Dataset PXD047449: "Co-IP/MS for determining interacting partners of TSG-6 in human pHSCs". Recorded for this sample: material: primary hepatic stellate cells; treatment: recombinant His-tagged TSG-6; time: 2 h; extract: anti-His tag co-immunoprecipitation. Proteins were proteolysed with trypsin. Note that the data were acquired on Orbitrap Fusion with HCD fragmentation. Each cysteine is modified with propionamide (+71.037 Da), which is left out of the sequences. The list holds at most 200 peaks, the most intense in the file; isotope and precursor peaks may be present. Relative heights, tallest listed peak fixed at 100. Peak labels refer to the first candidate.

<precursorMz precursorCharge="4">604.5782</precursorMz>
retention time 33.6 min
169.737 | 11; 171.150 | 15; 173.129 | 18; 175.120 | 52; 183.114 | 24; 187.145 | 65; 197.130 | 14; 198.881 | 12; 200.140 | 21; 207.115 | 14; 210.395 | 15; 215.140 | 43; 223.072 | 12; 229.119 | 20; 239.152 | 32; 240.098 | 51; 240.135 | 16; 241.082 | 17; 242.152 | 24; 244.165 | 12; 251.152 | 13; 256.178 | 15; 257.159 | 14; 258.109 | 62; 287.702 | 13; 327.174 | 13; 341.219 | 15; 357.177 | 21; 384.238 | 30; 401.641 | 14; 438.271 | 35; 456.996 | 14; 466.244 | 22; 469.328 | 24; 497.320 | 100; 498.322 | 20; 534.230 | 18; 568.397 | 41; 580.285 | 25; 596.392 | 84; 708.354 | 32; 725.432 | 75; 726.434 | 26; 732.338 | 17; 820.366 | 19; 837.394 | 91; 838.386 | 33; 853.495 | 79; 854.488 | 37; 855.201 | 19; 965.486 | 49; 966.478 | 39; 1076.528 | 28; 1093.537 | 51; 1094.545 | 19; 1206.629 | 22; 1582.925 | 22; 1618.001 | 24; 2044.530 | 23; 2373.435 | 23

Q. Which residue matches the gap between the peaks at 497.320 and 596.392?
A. Gap: 99.072 | Match: valine (V) | Residue mass: 99.068

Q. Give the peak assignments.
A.
b4 497.320
y6 837.394
b5 596.392
b7 853.495
b6 725.432
int(EQ) 258.109
y1 175.120
int(EQ-H2O) 240.098
y8 1093.537
y7 965.486
a5 568.397
b2-NH3 239.152
y5 708.354
b3 384.238
y8-NH3 1076.528
b6 M+1 726.434
y4 580.285
int(QL) 242.152
a4 469.328
y3 466.244
y9 1206.629
int(VEQ) 357.177
int(VE) 229.119
b4 M+1 498.322
y8 M+1 1094.545
y6-NH3 820.366
int(QNYQ) 534.230
int(QLV) 341.219
b2 256.178

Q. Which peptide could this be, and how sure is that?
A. {"VRQLVEQVEQIQKEQNYQR": "confident"}

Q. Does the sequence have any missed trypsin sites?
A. Yes, 2: after R2 and K13.

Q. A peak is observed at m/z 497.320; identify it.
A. m/z 497.320 is due to b4, that is, the first 4 residues (VRQL), charge 1+.

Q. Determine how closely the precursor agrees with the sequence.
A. The theoretical value, m/z 604.5739, yields a relative error of +7.1 ppm.

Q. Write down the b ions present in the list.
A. b2, b3, b4, b5, b6 and b7.